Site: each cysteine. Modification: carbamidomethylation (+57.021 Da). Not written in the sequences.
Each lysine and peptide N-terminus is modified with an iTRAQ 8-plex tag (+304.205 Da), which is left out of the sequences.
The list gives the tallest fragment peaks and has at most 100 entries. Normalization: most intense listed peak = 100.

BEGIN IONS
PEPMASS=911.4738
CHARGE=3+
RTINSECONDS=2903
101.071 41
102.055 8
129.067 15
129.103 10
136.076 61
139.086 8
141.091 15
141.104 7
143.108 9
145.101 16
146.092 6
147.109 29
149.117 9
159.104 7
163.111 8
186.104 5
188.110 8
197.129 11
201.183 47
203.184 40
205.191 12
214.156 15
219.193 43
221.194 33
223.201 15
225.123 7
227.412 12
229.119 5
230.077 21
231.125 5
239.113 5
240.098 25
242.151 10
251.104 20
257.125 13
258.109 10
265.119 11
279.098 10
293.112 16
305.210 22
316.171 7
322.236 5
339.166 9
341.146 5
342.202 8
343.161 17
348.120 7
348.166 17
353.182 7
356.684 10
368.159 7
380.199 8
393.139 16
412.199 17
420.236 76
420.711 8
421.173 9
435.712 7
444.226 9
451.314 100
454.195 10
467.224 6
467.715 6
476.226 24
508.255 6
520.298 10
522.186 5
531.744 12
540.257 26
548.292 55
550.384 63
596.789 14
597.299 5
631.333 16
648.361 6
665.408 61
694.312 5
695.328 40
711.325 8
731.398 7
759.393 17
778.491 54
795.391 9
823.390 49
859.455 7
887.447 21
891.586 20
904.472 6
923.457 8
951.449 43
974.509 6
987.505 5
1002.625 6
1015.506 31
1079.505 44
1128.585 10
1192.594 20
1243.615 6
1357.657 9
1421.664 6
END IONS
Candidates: {"DQM[Oxidation]QQQLNDYEQLLDVK": "99%"}
Modified residues: oxidation on M3
Molecular formula: C103[13C]14H190N30[15N]2O40S
Theoretical neutral mass: 2731.3948 Da
Error: +1.7 ppm
Explained intensity: 53%
Cleavages seen: 13 of 16
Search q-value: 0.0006
Measured neutral mass: 2731.400 Da
Stretches of unproven order: N8-D9, Y10-Q12
Peak annotations:
- 101.071: immonium Q
- 102.055: immonium E
- 136.076: immonium Y
- 305.210: intact tag
- 342.202: internal LLD
- 343.161: internal LND
- 393.139: internal NDY
- 420.236: b1
- 421.173: internal YEQ
- 451.314: y1
- 520.298: a2
- 548.292: b2
- 550.384: y2
- 631.333: b3-CH4SO
- 665.408: y3
- 695.328: b3
- 759.393: b4-CH4SO
- 778.491: y4
- 795.391: a4
- 823.390: b4
- 887.447: b5-CH4SO
- 891.586: y5
- 923.457: a5
- 951.449: b5
- 1002.625: y6-NH3
- 1015.506: b6-CH4SO
- 1079.505: b6
- 1128.585: b7-CH4SO
- 1192.594: b7
- 1357.657: b9-CH4SO
- 1421.664: b9

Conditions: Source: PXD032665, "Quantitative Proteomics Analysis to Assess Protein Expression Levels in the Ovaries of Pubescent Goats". The sample analysed here came from Capra hircus. The sample: strain: Anhui white goat; material: ovary; itraq mix: prepubertal and pubertal ovaries. Enzymatic digestion was performed using trypsin. The peptides were measured on Q Exactive HF.